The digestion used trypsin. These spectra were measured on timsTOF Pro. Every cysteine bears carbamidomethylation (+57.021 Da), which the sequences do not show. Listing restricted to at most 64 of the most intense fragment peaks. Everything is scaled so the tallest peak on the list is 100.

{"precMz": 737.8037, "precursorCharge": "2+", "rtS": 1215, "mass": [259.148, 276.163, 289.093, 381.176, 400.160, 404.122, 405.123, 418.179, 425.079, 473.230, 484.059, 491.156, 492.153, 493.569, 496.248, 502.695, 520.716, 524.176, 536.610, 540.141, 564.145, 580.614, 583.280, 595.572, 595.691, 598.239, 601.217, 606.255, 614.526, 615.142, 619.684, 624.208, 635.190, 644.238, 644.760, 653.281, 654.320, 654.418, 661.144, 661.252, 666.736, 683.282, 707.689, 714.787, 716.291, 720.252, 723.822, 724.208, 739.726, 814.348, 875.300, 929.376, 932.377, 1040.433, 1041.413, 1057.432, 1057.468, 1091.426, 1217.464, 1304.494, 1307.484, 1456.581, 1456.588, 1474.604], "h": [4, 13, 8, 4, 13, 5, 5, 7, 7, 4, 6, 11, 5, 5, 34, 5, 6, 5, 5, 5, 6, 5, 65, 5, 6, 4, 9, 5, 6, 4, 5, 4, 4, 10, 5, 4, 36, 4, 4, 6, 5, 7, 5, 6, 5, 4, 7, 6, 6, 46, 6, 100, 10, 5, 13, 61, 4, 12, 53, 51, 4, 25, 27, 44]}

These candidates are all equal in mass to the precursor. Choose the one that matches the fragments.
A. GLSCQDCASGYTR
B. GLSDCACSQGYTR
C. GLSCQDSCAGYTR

A fits best.

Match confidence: 99%
Assignments:
y2 276.163
internal CQ 289.093
b4-18 400.160
internal CQD 404.122
b4 418.179
internal SCQD 491.156
y4 496.248
y5 583.280
b6-17 644.238
y6 654.320
b6 661.252
y7 814.348
b8-17 875.300
y8 929.376
y9 1057.432
y10 1217.464
y11 1304.494
prec 1474.604